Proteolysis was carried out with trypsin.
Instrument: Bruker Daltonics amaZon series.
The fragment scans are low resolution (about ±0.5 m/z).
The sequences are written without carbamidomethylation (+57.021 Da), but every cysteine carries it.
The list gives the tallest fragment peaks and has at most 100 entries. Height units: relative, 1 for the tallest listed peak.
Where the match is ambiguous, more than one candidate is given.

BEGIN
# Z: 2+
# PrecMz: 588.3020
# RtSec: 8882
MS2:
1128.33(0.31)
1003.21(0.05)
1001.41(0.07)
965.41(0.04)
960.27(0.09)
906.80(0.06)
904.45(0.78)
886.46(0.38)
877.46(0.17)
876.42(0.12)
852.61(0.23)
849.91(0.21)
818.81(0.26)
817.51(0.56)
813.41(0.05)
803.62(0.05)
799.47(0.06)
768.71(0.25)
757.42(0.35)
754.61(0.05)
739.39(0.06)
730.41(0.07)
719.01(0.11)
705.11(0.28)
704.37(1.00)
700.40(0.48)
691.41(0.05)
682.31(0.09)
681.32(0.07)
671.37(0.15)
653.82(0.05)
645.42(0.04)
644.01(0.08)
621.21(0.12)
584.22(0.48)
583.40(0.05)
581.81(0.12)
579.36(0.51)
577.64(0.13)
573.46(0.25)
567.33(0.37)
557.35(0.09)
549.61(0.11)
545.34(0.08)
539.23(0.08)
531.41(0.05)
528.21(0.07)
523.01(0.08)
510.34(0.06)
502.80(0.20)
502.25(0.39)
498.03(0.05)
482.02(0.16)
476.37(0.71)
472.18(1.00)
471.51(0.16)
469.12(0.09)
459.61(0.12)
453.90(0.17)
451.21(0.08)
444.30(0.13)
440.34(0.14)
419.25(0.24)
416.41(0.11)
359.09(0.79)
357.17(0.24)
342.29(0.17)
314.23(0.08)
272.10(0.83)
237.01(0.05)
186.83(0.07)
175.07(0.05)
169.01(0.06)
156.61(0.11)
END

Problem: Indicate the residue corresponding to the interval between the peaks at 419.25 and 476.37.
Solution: Difference 57.12, in line with glycine (G) (residue mass 57.02).

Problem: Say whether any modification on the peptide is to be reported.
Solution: None.

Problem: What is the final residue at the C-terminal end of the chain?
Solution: R (arginine).

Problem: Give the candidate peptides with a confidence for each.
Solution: DGWLLDGFPR [0.99]

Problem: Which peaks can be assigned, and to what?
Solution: 175.07 [y1+] | 272.10 [y2+] | 359.09 [b3+] | 419.25 [y3+] | 444.30 [a4+] | 472.18 [b4+] | 476.37 [y4+] | 502.25 [y8++] | 557.35 [a5+] | 567.33 [b5-H2O+] | 579.36 [p-H2O++] | 682.31 [b6-H2O+] | 700.40 [b6+] | 704.37 [y6+] | 739.39 [b7-H2O+] | 757.42 [b7+] | 799.47 [y7-H2O+] | 817.51 [y7+] | 876.42 [a8+] | 886.46 [b8-H2O+] | 904.45 [b8+] | 1001.41 [b9+]

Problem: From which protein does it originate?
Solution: Adenylate kinase (adk, A0A975BKU8), residues 79 to 88.

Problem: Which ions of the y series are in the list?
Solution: y1, y2, y3, y4, y6, y7 and y8.

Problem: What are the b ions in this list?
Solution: b3, b4, b6, b7, b8 and b9.